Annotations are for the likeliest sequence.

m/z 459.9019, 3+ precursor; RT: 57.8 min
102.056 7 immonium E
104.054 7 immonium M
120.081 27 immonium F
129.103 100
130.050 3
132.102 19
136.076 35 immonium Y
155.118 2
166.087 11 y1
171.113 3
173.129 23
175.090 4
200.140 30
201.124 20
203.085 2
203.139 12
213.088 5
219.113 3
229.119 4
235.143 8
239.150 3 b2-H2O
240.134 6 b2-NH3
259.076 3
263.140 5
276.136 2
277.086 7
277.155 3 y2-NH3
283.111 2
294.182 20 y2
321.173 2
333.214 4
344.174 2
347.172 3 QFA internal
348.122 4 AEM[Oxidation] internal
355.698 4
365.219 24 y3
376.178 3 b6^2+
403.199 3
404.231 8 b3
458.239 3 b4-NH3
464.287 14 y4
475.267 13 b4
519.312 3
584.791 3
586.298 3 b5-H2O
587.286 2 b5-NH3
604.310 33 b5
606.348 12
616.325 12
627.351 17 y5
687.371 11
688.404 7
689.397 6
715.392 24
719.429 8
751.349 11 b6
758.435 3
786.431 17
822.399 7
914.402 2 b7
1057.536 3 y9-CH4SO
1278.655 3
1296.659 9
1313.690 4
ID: KQFAEM[Oxidation]YVAKF
Reliability: high
Mods: oxidation on M6; Formula: C65H96N14O17S; Calculated monoisotopic mass: 1376.6799 Da; Matched intensity: 39%; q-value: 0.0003; From protein: Elongation factor 2 (EEF2, P13639); Species: Homo sapiens; Residues whose order the peaks leave open: K1-F3

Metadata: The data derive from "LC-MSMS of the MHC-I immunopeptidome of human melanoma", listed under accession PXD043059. The sample was obtained from Homo sapiens. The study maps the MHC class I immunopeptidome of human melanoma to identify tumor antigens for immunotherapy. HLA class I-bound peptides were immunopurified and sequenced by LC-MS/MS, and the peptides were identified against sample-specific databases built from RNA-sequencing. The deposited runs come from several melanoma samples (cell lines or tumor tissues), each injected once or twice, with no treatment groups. Sample details: extract: MHC class I immunoprecipitated peptides. Data were acquired on peptides that had not been treated with a protease. Recorded on orbitrap.